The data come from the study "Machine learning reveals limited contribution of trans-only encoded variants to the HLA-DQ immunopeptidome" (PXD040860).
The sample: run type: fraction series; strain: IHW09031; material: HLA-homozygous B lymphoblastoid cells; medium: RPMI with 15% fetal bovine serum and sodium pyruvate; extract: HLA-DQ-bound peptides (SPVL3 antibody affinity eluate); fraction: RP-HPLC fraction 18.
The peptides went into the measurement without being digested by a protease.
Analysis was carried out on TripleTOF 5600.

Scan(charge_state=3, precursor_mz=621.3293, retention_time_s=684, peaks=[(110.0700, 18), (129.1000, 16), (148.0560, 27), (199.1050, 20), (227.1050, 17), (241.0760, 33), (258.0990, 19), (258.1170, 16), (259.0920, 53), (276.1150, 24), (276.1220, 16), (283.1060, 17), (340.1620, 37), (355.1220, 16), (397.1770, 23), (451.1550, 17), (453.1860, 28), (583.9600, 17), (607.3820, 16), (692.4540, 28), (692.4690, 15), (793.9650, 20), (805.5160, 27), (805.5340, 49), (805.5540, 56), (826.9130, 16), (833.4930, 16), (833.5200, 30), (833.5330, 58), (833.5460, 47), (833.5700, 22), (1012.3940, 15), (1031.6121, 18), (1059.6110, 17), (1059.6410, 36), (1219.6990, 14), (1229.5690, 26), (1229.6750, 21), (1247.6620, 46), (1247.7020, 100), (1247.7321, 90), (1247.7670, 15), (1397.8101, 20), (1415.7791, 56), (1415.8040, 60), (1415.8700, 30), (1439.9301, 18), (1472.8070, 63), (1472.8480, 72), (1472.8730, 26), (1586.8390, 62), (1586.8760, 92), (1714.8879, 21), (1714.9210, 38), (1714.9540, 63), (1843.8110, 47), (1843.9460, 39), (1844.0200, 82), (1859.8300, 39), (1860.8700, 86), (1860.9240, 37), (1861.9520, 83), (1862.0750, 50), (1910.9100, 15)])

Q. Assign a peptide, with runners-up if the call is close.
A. RPPKQLLPESTPAGNQE
Estimated confidence: 0.99
Other possibilities: nothing close

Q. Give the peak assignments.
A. 1247.7020 -> b11, 1586.8760 -> b15, 1472.8070 -> b14, 1415.8040 -> b13, 833.5330 -> b7, 259.0920 -> y2-17, 805.5340 -> a7, 1714.9210 -> b16, 340.1620 -> int PAGN, 1059.6410 -> b9, 148.0560 -> y1, 1229.6750 -> b11-18, 793.9650 -> b15^2, 1397.8101 -> b13-18, 258.1170 -> y2-18, 276.1220 -> y2, 607.3820 -> b5, 1012.3940 -> y10-17